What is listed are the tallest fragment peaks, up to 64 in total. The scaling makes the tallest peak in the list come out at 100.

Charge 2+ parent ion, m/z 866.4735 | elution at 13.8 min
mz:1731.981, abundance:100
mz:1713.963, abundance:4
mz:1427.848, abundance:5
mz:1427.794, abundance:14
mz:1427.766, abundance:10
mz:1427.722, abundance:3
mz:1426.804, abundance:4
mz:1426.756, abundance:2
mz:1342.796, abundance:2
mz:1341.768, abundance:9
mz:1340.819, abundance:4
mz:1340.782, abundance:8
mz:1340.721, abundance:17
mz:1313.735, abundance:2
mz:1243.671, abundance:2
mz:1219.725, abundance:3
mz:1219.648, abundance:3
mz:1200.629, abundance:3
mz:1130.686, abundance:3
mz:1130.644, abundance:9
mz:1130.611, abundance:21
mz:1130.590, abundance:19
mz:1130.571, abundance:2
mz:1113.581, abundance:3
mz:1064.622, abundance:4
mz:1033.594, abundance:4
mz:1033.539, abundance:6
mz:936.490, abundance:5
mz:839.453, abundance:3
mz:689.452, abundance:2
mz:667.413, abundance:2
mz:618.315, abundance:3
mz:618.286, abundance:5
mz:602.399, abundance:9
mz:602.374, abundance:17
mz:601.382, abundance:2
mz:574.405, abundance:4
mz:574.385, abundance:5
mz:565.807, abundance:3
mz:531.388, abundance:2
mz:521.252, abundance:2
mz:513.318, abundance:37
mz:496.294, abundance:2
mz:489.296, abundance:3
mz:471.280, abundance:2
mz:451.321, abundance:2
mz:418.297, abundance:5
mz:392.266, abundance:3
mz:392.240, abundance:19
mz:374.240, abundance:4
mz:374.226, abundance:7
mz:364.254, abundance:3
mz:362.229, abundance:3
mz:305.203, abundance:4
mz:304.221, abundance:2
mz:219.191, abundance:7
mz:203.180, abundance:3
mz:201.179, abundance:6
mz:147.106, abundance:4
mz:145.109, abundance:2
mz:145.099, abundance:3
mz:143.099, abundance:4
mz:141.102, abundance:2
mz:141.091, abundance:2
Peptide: [+304.2054]-SPLPPPPNDPVAAR, near certain
Modifications: an iTRAQ 8-plex tag on the N-terminus | Molecular formula: C71[13C]7H126N21[15N]O22 | Mass error: -17.2 ppm | Explained intensity: 34% | Cleavages seen: 7 of 13 | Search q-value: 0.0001 | Precursor neutral mass: 1730.932 Da | Order not shown by the fragments: P7-D9, P10-R14
Fragment assignments:
364.254 a1+
392.240 b1+
471.280 b2-H2O+
489.296 b2+
496.294 y5-NH3+
513.318 y5+
565.807 y11++
574.385 a3+
602.374 b3+
618.286 internal PPPPND
839.453 y8+
936.490 y9+
1033.539 y10+
1113.581 y11-NH3+
1130.590 y11+
1219.648 b9+
1243.671 y12+
1340.721 y13+

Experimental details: Sample from Arachis hypogaea. Recorded for this sample: run type: fraction series; material: shell; extract: high-pH reversed-phase peptide fraction; itraq channels: mixed treatment conditions. Protease: trypsin. Data were collected on TripleTOF 5600.